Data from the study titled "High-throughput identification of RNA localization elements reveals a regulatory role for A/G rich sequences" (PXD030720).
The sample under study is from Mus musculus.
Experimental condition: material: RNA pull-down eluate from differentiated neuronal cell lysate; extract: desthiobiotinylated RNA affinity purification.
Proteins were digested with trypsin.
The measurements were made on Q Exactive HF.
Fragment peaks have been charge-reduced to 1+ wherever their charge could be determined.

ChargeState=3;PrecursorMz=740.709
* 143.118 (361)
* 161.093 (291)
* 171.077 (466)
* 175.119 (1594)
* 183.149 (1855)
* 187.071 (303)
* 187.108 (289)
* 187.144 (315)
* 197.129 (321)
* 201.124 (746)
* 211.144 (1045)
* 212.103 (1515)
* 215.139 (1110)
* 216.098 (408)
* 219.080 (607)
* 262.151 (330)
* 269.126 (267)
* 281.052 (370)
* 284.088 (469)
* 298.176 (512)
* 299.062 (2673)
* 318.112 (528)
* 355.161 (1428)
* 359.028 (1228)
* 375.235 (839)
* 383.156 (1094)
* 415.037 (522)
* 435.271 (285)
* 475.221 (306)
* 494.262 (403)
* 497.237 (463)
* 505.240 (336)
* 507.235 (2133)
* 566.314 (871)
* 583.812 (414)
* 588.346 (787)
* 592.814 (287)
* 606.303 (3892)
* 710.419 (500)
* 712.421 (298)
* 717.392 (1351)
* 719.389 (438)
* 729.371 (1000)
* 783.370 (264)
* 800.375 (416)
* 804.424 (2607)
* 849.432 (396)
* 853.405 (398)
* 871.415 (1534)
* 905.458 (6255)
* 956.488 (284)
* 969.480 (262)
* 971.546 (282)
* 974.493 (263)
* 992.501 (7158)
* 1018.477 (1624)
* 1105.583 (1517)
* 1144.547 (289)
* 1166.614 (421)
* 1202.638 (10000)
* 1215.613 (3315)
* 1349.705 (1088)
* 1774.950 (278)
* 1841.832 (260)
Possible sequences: {"EGDVLSQAAFPLSTSENVLSR": 0.99}
Mods: none
Bonds covered: 12 of 20
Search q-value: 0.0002
Observed mass: 2219.105 Da
Stretches of unproven order: E1-G2, D3-A8, S13-T14, N17-V18
Matched peaks: 175.119 (y1), 183.149 (int PL-CO), 187.071 (b2), 201.124 (int LS), 211.144 (int PL), 216.098 (int SQ), 262.151 (y2), 284.088 (b3-H2O), 298.176 (int PLS), 375.235 (y3), 383.156 (b4-H2O), 588.346 (y5), 592.814 (y11-H2O^2), 717.392 (y6), 800.375 (b8), 804.424 (y7), 853.405 (b9-H2O), 871.415 (b9), 974.493 (y9-H2O), 992.501 (y9), 1018.477 (b10), 1105.583 (y10), 1202.638 (y11), 1349.705 (y12)